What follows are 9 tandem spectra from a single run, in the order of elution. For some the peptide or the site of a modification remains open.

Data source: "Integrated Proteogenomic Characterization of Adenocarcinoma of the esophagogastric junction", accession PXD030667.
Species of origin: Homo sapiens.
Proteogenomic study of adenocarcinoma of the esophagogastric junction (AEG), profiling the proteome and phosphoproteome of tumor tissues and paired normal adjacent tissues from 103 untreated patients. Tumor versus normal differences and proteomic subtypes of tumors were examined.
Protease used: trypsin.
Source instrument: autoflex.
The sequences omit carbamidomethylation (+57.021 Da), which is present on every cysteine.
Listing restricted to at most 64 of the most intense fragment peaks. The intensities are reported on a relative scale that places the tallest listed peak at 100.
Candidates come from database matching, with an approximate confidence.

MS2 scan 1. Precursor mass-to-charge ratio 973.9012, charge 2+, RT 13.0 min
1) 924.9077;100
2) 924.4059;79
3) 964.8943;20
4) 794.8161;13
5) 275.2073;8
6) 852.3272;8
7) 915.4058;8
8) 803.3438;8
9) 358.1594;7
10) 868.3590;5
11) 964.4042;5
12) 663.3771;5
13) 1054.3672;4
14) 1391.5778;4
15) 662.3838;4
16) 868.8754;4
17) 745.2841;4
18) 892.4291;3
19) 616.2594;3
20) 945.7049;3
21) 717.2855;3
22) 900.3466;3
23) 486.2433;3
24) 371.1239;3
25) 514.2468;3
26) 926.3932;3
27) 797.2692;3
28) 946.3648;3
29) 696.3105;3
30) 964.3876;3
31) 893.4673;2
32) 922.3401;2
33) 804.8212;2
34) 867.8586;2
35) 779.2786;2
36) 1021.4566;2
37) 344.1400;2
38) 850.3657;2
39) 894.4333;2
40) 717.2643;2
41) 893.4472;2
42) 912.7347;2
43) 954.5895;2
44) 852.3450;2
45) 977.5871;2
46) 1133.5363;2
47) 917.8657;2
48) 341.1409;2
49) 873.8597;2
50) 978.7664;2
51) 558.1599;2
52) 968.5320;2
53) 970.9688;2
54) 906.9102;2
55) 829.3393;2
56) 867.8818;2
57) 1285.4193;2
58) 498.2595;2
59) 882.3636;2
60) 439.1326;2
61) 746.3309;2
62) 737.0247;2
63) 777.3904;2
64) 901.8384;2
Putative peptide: no confident match

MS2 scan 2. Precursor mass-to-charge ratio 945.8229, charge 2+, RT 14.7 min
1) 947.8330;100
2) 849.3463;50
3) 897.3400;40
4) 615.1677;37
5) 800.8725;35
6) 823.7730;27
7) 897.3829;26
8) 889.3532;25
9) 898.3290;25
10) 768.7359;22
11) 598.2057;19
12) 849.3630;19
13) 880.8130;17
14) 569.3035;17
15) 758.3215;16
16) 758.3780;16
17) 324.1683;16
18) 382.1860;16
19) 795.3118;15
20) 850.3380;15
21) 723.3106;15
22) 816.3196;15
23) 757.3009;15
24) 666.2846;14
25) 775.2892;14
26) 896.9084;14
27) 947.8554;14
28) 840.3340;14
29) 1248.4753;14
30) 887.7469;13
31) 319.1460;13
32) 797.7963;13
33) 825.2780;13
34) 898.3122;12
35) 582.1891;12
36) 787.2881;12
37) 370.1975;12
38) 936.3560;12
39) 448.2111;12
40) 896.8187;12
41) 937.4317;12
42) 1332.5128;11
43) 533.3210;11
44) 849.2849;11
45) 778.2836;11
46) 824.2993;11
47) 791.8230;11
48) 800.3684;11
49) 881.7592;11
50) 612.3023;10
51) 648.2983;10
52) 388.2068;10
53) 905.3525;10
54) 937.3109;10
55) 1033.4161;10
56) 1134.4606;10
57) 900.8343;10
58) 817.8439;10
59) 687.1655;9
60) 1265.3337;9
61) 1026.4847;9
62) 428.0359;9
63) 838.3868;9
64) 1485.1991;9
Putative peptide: no peptide assigned

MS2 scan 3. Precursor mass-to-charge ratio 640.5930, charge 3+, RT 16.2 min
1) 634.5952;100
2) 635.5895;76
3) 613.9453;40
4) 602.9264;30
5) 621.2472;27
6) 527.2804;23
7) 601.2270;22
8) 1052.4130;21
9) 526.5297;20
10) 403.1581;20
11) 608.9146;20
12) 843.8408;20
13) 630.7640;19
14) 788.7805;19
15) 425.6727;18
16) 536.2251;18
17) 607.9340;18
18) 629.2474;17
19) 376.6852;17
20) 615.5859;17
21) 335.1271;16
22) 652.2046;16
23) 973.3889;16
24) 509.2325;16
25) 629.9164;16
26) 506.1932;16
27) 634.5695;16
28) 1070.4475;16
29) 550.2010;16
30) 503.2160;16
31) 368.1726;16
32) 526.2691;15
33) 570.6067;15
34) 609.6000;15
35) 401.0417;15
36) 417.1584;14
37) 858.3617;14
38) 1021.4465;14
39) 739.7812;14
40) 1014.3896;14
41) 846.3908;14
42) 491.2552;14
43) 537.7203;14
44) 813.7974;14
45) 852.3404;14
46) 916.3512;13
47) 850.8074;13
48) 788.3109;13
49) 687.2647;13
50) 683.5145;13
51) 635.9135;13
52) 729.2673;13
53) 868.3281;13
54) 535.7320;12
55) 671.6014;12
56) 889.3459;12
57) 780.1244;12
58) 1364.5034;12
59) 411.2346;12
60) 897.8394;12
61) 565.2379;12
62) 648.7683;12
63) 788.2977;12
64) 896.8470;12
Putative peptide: MSGCPFLGNNFGY[+79.9663]TFK (speculative)
Identified fragments: 607.9340 = precursor-H3PO4+++ | 634.5952 = precursor-H2O+++ | 1052.4130 = y8-H2O | 1070.4475 = y8

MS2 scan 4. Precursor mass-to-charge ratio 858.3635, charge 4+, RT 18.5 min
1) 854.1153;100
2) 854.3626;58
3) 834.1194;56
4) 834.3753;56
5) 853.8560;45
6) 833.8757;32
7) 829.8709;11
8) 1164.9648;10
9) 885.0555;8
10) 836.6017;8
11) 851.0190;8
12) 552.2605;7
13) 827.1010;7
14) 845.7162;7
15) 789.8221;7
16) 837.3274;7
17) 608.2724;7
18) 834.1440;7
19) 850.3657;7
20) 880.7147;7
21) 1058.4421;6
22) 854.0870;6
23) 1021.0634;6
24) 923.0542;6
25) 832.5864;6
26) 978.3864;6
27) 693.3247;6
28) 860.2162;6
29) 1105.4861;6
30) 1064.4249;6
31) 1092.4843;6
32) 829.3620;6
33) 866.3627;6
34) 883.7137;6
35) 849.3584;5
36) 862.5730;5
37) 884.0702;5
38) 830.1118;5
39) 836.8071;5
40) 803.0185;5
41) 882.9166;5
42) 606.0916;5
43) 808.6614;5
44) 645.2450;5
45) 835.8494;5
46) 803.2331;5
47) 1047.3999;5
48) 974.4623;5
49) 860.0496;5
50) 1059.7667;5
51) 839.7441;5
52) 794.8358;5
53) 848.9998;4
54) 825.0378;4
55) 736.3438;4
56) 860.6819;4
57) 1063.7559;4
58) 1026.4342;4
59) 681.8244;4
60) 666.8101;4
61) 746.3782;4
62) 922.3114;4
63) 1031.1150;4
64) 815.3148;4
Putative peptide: unidentified

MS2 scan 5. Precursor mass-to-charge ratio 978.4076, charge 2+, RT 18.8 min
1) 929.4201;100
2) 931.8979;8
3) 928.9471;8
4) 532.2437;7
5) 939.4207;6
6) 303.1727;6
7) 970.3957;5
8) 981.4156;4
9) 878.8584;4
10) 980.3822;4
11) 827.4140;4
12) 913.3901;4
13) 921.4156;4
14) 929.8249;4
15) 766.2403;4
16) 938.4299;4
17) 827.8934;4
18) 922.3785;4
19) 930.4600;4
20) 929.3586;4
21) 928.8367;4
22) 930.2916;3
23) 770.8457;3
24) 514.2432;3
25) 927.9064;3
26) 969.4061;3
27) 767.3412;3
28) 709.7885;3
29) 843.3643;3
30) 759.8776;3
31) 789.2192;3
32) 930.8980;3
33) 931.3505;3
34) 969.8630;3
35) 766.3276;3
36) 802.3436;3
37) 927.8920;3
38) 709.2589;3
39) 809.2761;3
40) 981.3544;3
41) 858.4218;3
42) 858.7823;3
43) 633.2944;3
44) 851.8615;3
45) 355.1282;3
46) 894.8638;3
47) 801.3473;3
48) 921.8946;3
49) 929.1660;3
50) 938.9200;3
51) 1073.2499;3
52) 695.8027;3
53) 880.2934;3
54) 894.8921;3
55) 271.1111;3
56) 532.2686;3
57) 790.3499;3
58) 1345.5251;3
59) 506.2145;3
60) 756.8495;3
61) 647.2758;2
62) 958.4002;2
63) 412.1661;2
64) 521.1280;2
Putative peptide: no peptide assigned

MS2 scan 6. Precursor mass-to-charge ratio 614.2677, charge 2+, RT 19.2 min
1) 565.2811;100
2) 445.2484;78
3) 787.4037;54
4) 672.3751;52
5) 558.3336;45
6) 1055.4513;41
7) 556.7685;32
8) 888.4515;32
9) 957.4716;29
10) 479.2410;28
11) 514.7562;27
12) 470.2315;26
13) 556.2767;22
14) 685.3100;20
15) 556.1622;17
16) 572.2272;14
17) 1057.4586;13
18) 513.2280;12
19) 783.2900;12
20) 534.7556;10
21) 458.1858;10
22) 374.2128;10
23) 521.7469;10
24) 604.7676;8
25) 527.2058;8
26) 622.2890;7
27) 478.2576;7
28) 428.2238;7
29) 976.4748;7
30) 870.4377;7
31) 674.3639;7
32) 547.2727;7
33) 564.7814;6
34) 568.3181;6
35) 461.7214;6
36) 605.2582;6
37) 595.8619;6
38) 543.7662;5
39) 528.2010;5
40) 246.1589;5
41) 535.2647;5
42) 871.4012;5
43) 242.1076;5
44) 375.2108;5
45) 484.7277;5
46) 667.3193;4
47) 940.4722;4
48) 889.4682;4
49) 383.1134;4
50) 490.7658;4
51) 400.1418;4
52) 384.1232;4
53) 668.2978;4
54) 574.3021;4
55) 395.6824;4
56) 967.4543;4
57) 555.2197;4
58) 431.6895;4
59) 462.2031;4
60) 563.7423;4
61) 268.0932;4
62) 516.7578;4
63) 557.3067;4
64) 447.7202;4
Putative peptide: none found

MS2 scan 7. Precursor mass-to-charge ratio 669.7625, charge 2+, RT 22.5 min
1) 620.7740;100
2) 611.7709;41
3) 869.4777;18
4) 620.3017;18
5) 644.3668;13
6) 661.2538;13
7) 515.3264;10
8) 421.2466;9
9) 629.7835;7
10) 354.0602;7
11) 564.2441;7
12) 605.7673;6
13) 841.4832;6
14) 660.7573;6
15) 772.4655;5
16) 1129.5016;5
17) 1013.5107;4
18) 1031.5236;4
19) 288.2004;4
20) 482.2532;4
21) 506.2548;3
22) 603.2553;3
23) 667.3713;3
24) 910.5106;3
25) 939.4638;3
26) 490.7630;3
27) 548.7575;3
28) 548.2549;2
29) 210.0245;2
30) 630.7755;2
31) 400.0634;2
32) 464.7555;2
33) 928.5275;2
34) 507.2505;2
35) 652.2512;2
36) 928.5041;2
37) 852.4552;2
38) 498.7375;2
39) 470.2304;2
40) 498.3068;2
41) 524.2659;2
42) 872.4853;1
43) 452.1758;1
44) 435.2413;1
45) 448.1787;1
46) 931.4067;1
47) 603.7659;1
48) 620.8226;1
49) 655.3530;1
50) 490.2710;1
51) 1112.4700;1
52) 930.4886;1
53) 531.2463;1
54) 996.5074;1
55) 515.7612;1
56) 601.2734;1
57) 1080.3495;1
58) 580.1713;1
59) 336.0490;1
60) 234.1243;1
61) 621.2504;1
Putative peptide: unassigned

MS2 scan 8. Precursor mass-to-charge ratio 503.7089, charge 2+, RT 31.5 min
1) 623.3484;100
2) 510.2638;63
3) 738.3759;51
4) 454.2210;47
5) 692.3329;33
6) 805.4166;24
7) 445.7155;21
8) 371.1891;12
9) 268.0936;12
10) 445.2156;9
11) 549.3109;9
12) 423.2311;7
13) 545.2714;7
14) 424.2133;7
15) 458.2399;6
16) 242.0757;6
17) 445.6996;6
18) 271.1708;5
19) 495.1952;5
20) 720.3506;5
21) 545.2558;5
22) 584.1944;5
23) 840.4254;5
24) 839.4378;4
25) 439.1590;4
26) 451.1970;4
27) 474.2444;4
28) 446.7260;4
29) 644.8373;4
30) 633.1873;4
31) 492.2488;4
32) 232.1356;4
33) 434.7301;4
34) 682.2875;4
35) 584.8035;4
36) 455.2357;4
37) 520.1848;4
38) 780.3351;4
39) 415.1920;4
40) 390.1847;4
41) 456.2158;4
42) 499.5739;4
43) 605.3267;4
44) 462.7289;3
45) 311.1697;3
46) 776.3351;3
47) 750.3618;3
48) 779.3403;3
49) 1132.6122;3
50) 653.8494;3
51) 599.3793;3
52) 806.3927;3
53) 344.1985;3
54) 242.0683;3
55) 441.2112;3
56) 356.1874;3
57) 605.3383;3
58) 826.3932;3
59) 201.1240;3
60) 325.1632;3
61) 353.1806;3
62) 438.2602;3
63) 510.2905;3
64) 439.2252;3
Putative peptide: S[+79.9663]TDISTFR (fair) / ST[+79.9663]DISTFR (speculative)
The peaks do not settle the modification site.
Identified fragments, taking the likeliest candidate: 201.1240 = internal-IS | 423.2311 = y3 | 492.2488 = y4-H2O | 495.1952 = precursor-NH3++ | 510.2638 = y4 | 584.1944 = b5 | 605.3383 = y5-H2O | 623.3484 = y5 | 738.3759 = y6

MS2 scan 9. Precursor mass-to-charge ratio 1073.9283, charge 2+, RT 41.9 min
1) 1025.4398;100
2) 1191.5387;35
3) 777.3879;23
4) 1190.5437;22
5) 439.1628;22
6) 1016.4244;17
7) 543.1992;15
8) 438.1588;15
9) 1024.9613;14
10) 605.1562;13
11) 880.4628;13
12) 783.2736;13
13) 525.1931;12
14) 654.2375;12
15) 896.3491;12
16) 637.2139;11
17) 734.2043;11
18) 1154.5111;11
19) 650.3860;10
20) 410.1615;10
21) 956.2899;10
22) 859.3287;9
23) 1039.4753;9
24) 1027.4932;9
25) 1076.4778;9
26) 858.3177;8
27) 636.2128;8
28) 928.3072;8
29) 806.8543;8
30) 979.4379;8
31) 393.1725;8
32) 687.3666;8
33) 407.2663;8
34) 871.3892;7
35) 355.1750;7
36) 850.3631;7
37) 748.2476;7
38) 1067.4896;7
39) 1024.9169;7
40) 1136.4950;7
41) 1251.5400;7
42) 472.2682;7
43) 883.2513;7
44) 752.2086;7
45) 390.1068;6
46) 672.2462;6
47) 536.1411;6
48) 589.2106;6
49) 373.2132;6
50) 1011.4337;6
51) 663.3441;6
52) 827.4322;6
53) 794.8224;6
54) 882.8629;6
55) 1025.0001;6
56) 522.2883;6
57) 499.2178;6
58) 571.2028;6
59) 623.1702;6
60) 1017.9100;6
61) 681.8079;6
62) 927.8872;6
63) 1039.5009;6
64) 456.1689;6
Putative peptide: unknown